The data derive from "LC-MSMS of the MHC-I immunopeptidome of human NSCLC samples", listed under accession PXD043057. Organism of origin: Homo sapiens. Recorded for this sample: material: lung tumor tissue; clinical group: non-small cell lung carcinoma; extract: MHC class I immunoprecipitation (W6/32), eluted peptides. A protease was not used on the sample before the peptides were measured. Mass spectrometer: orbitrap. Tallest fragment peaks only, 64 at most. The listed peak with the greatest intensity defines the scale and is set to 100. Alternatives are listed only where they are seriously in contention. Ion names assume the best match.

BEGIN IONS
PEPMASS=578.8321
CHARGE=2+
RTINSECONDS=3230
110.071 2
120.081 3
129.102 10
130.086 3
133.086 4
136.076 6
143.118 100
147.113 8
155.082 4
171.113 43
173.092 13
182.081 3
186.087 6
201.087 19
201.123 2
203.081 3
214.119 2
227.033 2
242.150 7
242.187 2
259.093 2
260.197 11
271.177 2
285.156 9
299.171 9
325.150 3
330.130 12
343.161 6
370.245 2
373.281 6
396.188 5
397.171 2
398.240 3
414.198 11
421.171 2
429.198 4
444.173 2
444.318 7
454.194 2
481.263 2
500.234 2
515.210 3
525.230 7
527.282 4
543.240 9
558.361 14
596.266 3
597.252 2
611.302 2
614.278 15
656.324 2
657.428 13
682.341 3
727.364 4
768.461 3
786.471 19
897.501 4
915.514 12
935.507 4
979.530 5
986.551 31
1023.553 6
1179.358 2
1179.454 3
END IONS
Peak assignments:
y(1) +K 147.113
y(2) +L 260.197
y(3) +I 373.281
y(4) +A 444.318
y(5) +N 558.361
y(6) +V 657.428
y(7) +E 786.471
y(8) +E 915.514
y(9) +A 986.551
b(2) +AV 171.113
b(3) +A 242.150
b(5) +EE 500.234
y(1)-18 129.102
y(1)-17 130.086
y(2)-18 242.187
y(7)-18 768.461
y(8)-18 897.501
a(2) 143.118
int AE-28 173.092
int NA 186.087
int AE 201.087
int VN 214.119
int EE 259.093
int VNA 285.156
int NAI 299.171
int EVN-18 325.150
int AEE 330.130
int EVN 343.161
int VNAI 398.240
int EVNA 414.198
int VAEE 429.198
Candidates, best first:
* AVAEEVNAILK: 99%
Formula: C51H89N13O17 | Theoretical neutral mass: 1155.6499 Da | Mass error: -0.3 ppm | Share of listed intensity explained: 76% | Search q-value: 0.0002 | Observed mass: 1155.650 Da